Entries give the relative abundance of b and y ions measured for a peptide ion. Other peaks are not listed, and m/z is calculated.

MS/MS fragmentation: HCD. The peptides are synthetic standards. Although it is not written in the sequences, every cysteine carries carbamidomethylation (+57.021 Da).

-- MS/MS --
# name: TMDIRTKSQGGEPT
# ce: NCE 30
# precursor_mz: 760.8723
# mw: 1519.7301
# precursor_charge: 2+
#m/z, Abund, label
120.066, 3.0, y1
217.118, 100.0, y2
233.095, 5.7, b2
346.161, 1.4, y3
348.122, 7.3, b3
460.204, 3.1, y5
531.274, 1.6, b9++
587.315, 25.1, y11++
617.308, 5.4, b5
644.828, 4.1, y12++
652.817, 36.6, b12++
675.294, 2.1, y7
701.343, 18.3, b13++
710.348, 5.1, y13++
718.355, 2.1, b6
846.450, 8.3, b7
904.437, 2.0, y9
933.482, 2.3, b8
1060.538, 1.9, y10
1061.541, 6.8, b9
1118.562, 1.7, b10
1175.584, 7.0, b11
1288.649, 4.0, y12
1304.626, 51.9, b12

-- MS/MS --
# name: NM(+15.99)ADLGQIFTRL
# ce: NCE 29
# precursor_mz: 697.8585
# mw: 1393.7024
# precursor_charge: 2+
#m/z, Abund, label
132.102, 0.6, y1
262.086, 100.0, b2
288.203, 13.5, y2
333.123, 20.6, b3
389.251, 22.8, y3
448.150, 41.4, b4
474.287, 0.5, y8++
536.319, 55.4, y4
561.234, 9.7, b5
567.319, 0.6, y10++
618.255, 3.2, b6
632.311, 4.1, b11++
640.837, 3.4, y11++
649.403, 30.4, y5
746.314, 4.7, b7
777.462, 16.2, y6
834.483, 81.2, y7
859.398, 3.6, b8
947.567, 36.5, y8
1006.466, 0.8, b9
1062.594, 44.6, y9
1133.631, 71.8, y10
1280.667, 0.6, y11

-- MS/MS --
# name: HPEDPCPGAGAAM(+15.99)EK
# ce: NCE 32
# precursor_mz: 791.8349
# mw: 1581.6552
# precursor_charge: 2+
#m/z, Abund, label
147.113, 13.0, y1
235.119, 100.0, b2
276.155, 8.6, y2
364.162, 14.8, b3
423.191, 9.5, y3
479.188, 40.6, b4
494.228, 10.1, y4
622.286, 13.0, y6
723.305, 60.4, y14++
736.272, 12.0, b6
847.398, 41.6, y9
1089.442, 8.8, b11
1104.481, 71.1, y11
1219.508, 13.3, y12
1348.551, 24.9, y13
1445.604, 11.9, y14

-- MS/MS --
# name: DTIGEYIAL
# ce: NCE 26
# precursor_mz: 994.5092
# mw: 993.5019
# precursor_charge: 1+
#m/z, Abund, label
203.139, 4.6, y2
316.223, 4.6, y3
330.166, 9.0, b3
387.187, 12.4, b4
479.286, 6.8, y4
516.230, 47.6, b5
665.350, 2.8, y6
679.293, 100.0, b6
778.435, 3.2, y7
792.377, 54.7, b7
863.415, 27.7, b8

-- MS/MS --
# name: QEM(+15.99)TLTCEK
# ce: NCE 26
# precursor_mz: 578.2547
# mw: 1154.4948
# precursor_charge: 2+
#m/z, Abund, label
147.113, 8.7, y1
258.108, 9.0, b2
276.155, 6.8, y2
405.144, 1.6, b3
436.186, 24.9, y3
449.704, 14.7, y7++
537.234, 100.0, y4
650.318, 31.7, y5
751.365, 38.3, y6
898.401, 22.5, y7
1009.396, 1.6, b8
1027.443, 3.0, y8

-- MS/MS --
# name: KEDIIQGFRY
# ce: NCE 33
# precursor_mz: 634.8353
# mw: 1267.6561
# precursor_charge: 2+
#m/z, Abund, label
182.081, 1.9, y1
258.145, 13.1, b2
338.182, 4.6, y2
373.172, 21.7, b3
485.251, 3.6, y3
486.256, 15.4, b4
542.272, 36.5, y4
544.298, 5.2, b9++
599.340, 6.1, b5
670.331, 61.3, y5
727.398, 3.3, b6
783.415, 80.2, y6
784.420, 19.9, b7
896.499, 49.5, y7
931.488, 2.4, b8
1011.526, 100.0, y8
1140.568, 88.0, y9

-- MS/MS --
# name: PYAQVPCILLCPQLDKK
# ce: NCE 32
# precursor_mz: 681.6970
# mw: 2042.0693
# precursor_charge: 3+
#m/z, Abund, label
147.113, 34.2, y1
261.123, 44.2, b2
275.208, 33.7, y2
332.160, 26.1, b3
364.719, 12.1, y6++
390.235, 11.3, y3
444.734, 18.2, y7++
460.219, 45.2, b4
501.276, 5.6, y8++
503.319, 9.8, y4
559.287, 100.0, b5
614.360, 8.6, y10++
656.340, 11.6, b6
728.430, 95.7, y6
742.902, 56.0, y12++
792.436, 7.6, y13++
816.371, 45.1, b7
888.461, 63.3, y7
891.984, 8.5, y15++
929.455, 41.4, b8
973.516, 10.5, y16++
1001.545, 59.3, y8
1042.539, 20.7, b9
1114.629, 36.6, y9
1155.623, 7.1, b10
1227.713, 12.3, y10
1484.796, 21.3, y12